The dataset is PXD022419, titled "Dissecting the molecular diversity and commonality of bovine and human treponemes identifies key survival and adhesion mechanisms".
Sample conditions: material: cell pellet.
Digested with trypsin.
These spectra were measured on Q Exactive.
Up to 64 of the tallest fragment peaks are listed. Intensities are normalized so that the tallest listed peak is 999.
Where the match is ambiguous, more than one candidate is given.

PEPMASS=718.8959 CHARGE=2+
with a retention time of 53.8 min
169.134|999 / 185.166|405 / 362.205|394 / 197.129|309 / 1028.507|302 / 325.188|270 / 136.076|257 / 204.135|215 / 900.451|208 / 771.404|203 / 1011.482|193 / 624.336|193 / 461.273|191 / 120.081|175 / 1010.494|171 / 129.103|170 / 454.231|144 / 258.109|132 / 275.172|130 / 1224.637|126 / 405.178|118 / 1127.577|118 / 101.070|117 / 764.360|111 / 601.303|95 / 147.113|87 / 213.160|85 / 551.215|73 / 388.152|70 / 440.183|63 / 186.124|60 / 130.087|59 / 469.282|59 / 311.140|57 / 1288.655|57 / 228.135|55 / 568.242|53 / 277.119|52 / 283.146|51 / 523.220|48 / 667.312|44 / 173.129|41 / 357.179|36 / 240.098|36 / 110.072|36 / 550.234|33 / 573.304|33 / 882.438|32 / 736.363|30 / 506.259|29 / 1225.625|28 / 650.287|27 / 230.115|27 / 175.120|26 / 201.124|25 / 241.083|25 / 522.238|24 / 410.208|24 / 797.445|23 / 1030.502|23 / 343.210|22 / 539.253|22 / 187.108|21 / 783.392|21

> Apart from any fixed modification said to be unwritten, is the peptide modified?
No, nothing to report.

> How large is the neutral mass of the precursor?
Computed: 1435.777 Da. Method: (m/z − 1.00728) × 2.

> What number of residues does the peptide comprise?
Its length is 13 residues.

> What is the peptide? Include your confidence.
LVPVQEFYVSAGK [near certain, 99%]

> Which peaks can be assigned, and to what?
mz,ion
169.134,int VP-CO
185.166,a2
362.205,y4
197.129,int VP
1028.507,y9
325.188,int PVQ
136.076,imm. Y
204.135,y2
900.451,y8
771.404,y7
1011.482,y9-NH3
624.336,y6
461.273,y5
120.081,imm. F
1010.494,y9-H2O
129.103,y1-H2O
454.231,int PVQE
258.109,int QE
275.172,y3
1224.637,y11
405.178,int QEF
1127.577,y10
101.070,imm. Q
764.360,int PVQEFY
601.303,int PVQEF
147.113,y1
213.160,b2
440.183,int EFY
186.124,y2-H2O
130.087,y1-NH3
311.140,int FY
228.135,int VQ
568.242,int QEFY
277.119,int EF
283.146,int FY-CO
357.179,int VQE
240.098,int QE-H2O
882.438,y8-H2O
230.115,int QE-CO
410.208,int FYV
539.253,int EFYV
187.108,y2-NH3

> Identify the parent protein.
FAD-binding PCMH-type domain-containing protein (HMPREF9195_01261, A0AA87NS94, Treponema medium), residues 145 to 157.

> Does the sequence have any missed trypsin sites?
None.

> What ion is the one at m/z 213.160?
Peak m/z 213.160 -> b2: the first 2 residues (LV), charge 1+.

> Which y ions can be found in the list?
y1, y2, y3, y4, y5, y6, y7, y8, y9, y10 and y11.